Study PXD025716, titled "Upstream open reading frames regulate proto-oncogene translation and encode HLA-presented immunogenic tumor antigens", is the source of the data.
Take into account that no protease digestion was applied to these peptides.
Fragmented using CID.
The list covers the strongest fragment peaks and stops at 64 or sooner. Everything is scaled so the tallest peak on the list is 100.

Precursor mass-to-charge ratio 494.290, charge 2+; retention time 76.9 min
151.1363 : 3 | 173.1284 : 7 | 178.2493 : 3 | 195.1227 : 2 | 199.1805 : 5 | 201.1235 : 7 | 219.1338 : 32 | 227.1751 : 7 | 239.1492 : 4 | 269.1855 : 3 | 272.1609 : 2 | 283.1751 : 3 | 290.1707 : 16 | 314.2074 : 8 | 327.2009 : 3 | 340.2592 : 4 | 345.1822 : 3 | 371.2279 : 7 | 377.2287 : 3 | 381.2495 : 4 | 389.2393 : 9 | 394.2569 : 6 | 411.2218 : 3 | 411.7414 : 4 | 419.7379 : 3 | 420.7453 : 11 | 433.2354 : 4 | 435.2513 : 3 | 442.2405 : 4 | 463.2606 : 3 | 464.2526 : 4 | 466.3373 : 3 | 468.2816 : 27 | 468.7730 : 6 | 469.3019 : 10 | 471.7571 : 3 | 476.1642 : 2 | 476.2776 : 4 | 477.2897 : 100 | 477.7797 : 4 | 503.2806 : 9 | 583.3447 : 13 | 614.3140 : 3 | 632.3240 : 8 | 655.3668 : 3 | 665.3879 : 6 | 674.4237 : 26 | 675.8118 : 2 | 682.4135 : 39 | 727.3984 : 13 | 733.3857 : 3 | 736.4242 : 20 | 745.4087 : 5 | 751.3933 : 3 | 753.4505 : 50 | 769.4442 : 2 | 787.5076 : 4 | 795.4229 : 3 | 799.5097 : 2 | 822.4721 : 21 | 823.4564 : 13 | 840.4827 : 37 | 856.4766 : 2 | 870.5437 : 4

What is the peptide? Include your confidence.
SLLGPLTSSL [0.95]

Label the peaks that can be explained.
y(2) 219.1338 | b(2) 201.1235 | b(3) 314.2074 | b(4) 371.2279 | b(5) 468.2816 | b(7) 682.4135 | b(8) 769.4442 | b(9) 856.4766 | a(2) 173.1284 | int LLGP 381.2495
Further peaks fit a co-eluting peptide: SLLPFLKAV (2+), giving y(6) 674.4237 | y(7) 787.5076 | b(7) 799.5097 | b(8) 870.5437